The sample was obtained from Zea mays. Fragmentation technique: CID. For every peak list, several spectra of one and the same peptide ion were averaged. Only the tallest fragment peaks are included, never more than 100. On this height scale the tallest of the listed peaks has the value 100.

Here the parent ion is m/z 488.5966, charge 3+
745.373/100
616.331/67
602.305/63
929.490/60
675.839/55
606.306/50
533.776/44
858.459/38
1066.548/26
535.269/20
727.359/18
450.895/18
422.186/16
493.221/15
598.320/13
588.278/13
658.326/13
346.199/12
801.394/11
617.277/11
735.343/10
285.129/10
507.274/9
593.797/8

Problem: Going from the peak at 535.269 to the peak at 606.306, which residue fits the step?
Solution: For a gap of 71.037, the match is alanine (A), with residue mass 71.037.

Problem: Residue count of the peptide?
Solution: Number of residues: 12.

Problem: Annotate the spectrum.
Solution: 285.13 = int. FH | 422.19 = int. FHH | 450.90 = y11^3 | 493.22 = int. FHHA | 507.27 = a4 | 533.78 = y9^2 | 535.27 = b4 | 593.80 = y10-NH3^2 | 598.32 = y5-H2O | 602.31 = y10^2 | 606.31 = b5 | 616.33 = y5 | 675.84 = y11^2 | 727.36 = y6-H2O | 745.37 = y6 | 858.46 = y7 | 929.49 = y8 | 1066.55 = y9

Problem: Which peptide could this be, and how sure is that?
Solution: LFHHALEESRPK - high, 99%